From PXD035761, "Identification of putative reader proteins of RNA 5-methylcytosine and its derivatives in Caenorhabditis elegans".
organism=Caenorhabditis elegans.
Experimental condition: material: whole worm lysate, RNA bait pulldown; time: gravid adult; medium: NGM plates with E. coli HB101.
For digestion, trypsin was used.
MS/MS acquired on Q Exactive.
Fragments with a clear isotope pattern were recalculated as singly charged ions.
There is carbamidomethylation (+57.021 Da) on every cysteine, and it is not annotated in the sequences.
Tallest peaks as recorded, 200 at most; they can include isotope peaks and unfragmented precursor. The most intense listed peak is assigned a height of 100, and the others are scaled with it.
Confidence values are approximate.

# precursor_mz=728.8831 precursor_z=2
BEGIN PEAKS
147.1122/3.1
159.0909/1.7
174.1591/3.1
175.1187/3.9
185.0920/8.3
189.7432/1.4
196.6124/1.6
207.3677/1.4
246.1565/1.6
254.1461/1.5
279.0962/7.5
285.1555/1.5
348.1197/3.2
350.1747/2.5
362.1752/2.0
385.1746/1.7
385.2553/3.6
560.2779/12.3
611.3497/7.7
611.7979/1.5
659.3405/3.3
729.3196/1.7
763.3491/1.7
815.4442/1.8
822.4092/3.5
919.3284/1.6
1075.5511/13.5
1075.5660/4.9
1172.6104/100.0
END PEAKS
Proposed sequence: VGQPPYGFPEPLR, near certain, 99%
Chemical formula: C69H101N17O18 | Bond coverage: 6 of 12 | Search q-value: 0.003 | Source protein: Pyruvate carboxylase 1 (pyc-1, O17732) | Location: 948-960 | Species: Caenorhabditis elegans | Precursor neutral mass: 1455.752 Da | Peptide ends: one end was not made by the enzyme
Annotation: y1+ (175.1187), b3+ (285.1555), y3+ (385.2553), y5+ (611.3497), y7+ (815.4442), y9+ (1075.5511), y10+ (1172.6104)